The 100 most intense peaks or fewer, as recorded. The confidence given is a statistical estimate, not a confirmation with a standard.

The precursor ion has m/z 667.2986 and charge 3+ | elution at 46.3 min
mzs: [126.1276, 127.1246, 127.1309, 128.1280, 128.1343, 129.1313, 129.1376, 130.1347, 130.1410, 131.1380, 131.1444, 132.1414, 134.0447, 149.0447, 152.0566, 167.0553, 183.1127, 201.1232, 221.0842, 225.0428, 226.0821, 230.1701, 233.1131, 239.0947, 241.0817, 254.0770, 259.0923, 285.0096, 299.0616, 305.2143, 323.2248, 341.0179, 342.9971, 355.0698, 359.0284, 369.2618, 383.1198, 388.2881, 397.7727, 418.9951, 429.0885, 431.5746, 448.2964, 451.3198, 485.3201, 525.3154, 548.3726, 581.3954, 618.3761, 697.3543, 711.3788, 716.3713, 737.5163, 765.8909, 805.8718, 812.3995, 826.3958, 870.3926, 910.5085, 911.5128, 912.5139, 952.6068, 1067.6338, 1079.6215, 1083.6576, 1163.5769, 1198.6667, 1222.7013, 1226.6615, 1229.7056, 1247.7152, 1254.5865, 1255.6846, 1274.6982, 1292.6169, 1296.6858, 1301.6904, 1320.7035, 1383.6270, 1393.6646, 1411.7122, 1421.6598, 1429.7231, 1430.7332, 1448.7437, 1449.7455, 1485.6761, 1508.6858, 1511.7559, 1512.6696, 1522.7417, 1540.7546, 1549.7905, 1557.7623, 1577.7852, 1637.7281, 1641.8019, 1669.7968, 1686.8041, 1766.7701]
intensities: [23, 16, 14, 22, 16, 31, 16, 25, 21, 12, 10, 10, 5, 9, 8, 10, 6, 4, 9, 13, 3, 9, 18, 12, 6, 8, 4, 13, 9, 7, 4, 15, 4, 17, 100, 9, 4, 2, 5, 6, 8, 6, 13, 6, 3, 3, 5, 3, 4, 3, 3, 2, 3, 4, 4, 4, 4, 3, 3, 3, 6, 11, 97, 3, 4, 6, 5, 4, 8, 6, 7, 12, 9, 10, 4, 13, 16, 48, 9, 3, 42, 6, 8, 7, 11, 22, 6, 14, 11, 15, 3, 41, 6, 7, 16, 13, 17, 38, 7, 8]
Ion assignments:
233.11 → y2
737.52 → b1
369.26 → b1++
397.77 → b2++
448.30 → b3++
952.61 → b4
1067.63 → b5
525.32 → b5-H2O++
1296.69 → b7-H3PO4
1411.71 → b8-H3PO4
1540.75 → b9-H3PO4
1669.80 → b10-H3PO4
305.21 → cleaved tag
126.13 → reporter ion
127.12 → reporter ion
127.13 → reporter ion
128.13 → reporter ion
128.13 → reporter ion
129.13 → reporter ion
129.14 → reporter ion
130.13 → reporter ion
130.14 → reporter ion
131.14 → reporter ion
131.14 → reporter ion
132.14 → reporter ion
Sequence: [+304.2071]-K[+304.2071]GTGDC[+57.0215]S[+79.9663]DEEVD - 99%
Mods: a TMTpro tag on the N-terminus, a TMTpro tag on K1, carbamidomethylation on C6 and phosphorylation on S7 | Calculated mass: 1998.8739 Da | Error: +0.1 ppm | Cleavages seen: 6 of 11

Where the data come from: Sample from Mus musculus. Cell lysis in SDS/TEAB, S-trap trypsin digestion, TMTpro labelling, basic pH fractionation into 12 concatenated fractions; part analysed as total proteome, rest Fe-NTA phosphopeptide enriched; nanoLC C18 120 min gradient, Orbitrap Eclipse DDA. Experimental condition: material: chondrocytes; extract: phosphopeptide enriched (Fe-NTA); fraction: 03. Proteolysis was carried out with trypsin.